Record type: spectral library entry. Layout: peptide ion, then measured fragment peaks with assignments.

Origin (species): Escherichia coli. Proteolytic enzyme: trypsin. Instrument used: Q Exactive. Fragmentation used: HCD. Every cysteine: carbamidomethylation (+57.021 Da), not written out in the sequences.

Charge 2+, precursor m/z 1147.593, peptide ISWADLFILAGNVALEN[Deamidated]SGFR
159.092 18 W immonium
175.119 9 y_1
183.113 3 b_2-H2O
201.123 6 b_2
227.175 2 IL internal
229.117 4 DL internal
233.164 6 LF-CO internal
246.124 3 SW-CO internal
261.161 9 LF internal
274.118 9 SW internal
300.155 6 ADL internal
345.156 3 SWA internal
356.123 3
369.190 6 b_3-H2O
373.150 8 WAD internal
374.246 5 LFI internal
376.186 5 DLF internal
379.206 5 y_3
442.171 10
447.226 6 ADLF internal
449.213 3 y_4-NH3
458.239 4 b_4
460.181 8 SWAD internal
466.240 100 y_4
489.272 4 DLFI internal
527.259 4
528.246 3
535.262 4
545.273 3 y_10-H2O 2+
555.254 14 b_5-H2O
560.305 3
563.256 5 y_5-H2O
564.244 4 y_5-NH3
573.265 9 b_5
581.266 23 y_5
619.310 3
629.336 3
641.330 4
668.336 4 b_6-H2O
675.311 4
686.351 4 b_6
702.323 9
710.309 6 y_6
720.331 5
732.394 3
788.406 3
815.408 5 b_7-H2O
823.382 4
824.403 3
833.417 7 b_7
894.433 11 y_8
918.471 3
928.490 3 b_8-H2O
946.501 4 b_8
993.504 3 y_9
1065.536 2
1107.543 5 y_10
1164.562 25 y_11
1235.601 28 y_12
1348.684 28 y_13
1461.771 17 y_14
1608.838 13 y_15
1722.940 3
1836.938 2 y_17
Posterior probability: 0.99